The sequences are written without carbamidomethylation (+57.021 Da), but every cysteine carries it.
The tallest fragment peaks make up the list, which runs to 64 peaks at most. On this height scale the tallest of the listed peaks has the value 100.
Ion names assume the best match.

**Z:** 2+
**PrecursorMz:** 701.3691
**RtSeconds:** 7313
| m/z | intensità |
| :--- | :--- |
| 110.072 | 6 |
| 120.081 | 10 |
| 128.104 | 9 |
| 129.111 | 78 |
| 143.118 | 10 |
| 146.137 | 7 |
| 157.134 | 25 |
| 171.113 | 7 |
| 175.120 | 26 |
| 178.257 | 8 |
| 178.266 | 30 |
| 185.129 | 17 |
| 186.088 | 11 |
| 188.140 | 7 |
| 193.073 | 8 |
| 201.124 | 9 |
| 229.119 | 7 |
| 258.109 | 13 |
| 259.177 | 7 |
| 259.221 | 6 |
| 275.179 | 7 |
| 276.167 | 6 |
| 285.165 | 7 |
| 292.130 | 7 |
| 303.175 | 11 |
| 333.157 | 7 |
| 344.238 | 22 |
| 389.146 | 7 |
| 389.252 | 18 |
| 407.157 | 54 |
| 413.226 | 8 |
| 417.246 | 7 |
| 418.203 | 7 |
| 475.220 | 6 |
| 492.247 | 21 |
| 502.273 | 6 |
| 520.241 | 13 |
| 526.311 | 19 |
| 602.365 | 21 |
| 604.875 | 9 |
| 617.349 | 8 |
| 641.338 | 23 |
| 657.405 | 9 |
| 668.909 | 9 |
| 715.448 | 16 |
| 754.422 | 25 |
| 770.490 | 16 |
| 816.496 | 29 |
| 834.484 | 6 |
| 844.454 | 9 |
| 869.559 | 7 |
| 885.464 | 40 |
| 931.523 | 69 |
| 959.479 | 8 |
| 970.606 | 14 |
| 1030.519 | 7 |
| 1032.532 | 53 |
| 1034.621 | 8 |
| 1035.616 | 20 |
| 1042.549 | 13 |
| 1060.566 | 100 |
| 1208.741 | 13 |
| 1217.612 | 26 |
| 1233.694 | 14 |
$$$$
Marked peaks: immonium H (110.072), immonium F (120.081), a2 (157.134), y1 (175.120), b2 (185.129), y2 (276.167), internal GQF (333.157), y3 (413.226), y4 (526.311), y5 (641.338), y6 (754.422), y7 (885.464), y8 (1032.532), y10 (1217.612)
Match: ALGQFMIDLHTR [99%]
Modified residues: none
Chemical formula: C62H100N18O17S
Calculated monoisotopic mass: 1400.7235 Da
Intensity explained: 26%
Backbone bonds with an ion: 9 of 11
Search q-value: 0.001
Precursor neutral mass: 1400.724 Da
Stretches of unproven order: A1-L2, G3-Q4

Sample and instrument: The sample analysed here came from Rhizobium etli CFN 42. Recorded for this sample: strain: CFN42; material: free-living cells; setting: free-living culture; time: 6 h growth; medium: minimal medium with ammonium chloride and succinate. The protease here was trypsin. Measured on LTQ (HCD).